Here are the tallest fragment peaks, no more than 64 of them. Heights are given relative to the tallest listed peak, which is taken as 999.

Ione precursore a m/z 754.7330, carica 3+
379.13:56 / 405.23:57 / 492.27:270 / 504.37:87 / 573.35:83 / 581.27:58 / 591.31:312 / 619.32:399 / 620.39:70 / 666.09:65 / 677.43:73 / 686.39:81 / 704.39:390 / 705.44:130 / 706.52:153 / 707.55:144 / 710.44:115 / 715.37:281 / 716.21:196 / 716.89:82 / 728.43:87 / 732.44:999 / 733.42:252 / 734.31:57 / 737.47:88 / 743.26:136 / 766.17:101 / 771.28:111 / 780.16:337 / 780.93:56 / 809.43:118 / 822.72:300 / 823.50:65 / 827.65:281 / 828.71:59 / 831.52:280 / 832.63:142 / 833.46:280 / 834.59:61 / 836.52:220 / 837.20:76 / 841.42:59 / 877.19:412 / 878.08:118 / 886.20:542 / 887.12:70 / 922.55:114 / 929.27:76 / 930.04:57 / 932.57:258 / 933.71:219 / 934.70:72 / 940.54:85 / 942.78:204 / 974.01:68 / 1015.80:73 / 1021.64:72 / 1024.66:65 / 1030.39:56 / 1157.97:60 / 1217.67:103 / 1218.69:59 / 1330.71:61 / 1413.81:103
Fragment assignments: y(4)+ = 405.23 | y(5)+ +V = 504.37 | y(6)+ +D = 619.32 | y(7)+ +I = 732.44 | y(8)+ +V = 831.52 | y(9)+ +T = 932.57 | y(15)++ = 780.16 | y(16)++ +I = 836.52 | y(17)++ +V = 886.20 | y(18)++ +I = 942.78 | b(4)+ = 379.13 | b(5)+ +I = 492.27 | b(6)+ +V = 591.31 | b(7)+ +I = 704.39 | b(8)+ +E = 833.46 | b(12)+ = 1217.67 | b(13)+ +L = 1330.71 | b(13)++ = 666.09 | b(15)++ +TV = 766.17 | b(16)++ +I = 822.72 | y(14)-H2O++ = 706.52 | y(16)-H2O++ = 827.65 | y(17)-H2O++ = 877.19 | b(6)-H2O+ = 573.35 | b(7)-H2O+ = 686.39 | y(14)++ or y(7)-NH3+ = 715.37 | y(6)+ M+1 = 620.39 | b(7)+ M+1 = 705.44 | y(7)+ M+1 = 733.42 | y(8)+ M+1 = 832.63 | b(8)+ M+1 = 834.59 | b(12)+ M+1 = 1218.69
Proposed peptide: SGAYIVIEPTEGLTVIDVNSGK
Estimated confidence: secure
Modified residues: none; Formula: C100H164N24O35; Calculated monoisotopic mass: 2261.1791 Da; Precursor error: -0.8 ppm; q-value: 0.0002; Precursor neutral mass: 2261.177 Da; Residues whose order the peaks leave open: S1-Y4, P9-G12, N19-K22

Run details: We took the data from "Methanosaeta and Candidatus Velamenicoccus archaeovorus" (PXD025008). The sample was digested using trypsin. These are CID spectra acquired on LTQ Orbitrap Velos. Fragment m/z values are accurate only to about 0.5.